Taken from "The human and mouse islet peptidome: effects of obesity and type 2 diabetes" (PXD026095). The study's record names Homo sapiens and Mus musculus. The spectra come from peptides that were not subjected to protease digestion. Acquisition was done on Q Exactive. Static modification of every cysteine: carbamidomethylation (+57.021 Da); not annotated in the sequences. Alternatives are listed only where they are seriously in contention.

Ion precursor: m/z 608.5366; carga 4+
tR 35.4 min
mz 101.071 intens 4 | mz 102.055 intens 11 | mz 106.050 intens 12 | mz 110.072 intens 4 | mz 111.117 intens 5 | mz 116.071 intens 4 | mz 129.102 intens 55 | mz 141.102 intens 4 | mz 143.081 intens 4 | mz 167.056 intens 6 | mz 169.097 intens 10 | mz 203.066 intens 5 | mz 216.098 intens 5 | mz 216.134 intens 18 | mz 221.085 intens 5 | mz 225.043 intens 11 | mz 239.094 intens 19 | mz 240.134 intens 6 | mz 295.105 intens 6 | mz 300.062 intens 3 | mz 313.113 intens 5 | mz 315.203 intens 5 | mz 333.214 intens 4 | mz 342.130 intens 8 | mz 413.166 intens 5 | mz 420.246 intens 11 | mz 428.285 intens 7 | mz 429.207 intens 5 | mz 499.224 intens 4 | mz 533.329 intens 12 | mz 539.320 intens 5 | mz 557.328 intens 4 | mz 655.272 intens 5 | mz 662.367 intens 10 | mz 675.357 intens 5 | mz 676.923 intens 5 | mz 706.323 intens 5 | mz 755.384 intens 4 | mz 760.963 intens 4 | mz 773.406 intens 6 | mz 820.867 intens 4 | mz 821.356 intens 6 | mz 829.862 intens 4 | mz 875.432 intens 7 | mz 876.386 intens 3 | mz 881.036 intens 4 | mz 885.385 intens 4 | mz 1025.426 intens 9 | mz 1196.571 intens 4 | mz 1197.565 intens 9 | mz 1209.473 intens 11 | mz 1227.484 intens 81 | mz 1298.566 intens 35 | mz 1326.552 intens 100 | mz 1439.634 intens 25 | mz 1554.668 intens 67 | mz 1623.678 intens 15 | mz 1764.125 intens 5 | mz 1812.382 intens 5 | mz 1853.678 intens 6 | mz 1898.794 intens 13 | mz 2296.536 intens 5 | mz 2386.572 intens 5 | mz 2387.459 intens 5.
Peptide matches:
- KANDESNEHSDVIDSQELSKVS	high
Mods: none
Molecular formula: C98H159N29O43
Error: +1.1 ppm
Explained intensity: 66%
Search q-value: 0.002
Taxon: Homo sapiens
Observed mass: 2430.117 Da
Fragment annotation:
1326.552  b12
1227.484  b11
1554.668  b14
1298.566  a12
1439.634  b13
216.134  int(SK)
1623.678  b15-H2O
1898.794  b17
533.329  y5
106.050  y1
1209.473  b11-H2O
102.055  imm. E
420.246  y4
662.367  y6
1025.426  b9
428.285  int(LSKV)
821.356  b15++
773.406  y7-NH3
315.203  y3-H2O
655.272  b12-NH3++
216.098  int(SQ)
203.066  int(SD)
429.207  b4
333.214  y3
101.071  imm. Q
885.385  b16++
110.072  imm. H
876.386  b16-H2O++